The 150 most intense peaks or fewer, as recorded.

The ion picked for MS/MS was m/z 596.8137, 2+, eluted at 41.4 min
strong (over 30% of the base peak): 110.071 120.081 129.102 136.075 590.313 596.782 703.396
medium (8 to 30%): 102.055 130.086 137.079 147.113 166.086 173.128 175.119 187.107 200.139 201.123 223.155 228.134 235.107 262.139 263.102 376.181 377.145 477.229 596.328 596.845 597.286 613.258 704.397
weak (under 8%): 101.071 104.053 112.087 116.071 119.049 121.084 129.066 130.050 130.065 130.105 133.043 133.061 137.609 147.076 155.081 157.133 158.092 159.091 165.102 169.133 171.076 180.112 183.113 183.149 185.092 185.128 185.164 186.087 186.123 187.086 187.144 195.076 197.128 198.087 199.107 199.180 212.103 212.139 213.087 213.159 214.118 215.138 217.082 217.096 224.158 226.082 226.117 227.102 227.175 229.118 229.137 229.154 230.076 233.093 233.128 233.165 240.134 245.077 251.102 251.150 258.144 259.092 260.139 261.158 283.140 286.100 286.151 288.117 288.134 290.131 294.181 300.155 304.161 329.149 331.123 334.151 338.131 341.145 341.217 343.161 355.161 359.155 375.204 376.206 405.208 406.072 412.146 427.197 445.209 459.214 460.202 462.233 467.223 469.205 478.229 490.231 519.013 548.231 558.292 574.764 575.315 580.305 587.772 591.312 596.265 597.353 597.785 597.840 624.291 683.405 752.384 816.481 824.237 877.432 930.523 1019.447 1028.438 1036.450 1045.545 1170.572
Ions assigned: 120.081 F immonium | 121.084 F immonium isotope | 129.102 y1-H2O | 130.086 y1-NH3 | 147.113 y1 | 235.107 a2 | 262.139 y2 | 263.102 b2 | 331.123 internal-TND | 341.217 internal-NII | 343.161 internal-DNI | 359.155 y3-NH3 | 376.181 y3 | 377.145 b3 | 459.214 y4-H2O | 460.202 y4-NH3 | 462.233 a4 | 477.229 y4 | 478.229 y4 isotope | 490.231 b4 | 590.313 y5 | 591.312 y5 isotope | 703.396 y6 | 704.397 y6 isotope | 816.481 y7 | 930.523 y8 | 1045.545 y9
Putative peptide: FDNIIITNDK (prob. 0.99)
Modifications: none
Formula: C53H85N13O18
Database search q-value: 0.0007
Source protein: Calnexin-like (LOC116292589, A0A6P8HHA9)
Location: 450-459
Precursor neutral mass: 1191.613 Da
Residues the ladder does not order: none

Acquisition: Sample origin: Actinia fragacea. Conditions of this sample: extract: SDT buffer protein extract, trypsin digest. Peptides were generated by digestion with trypsin. Analysis was carried out on Q Exactive HF.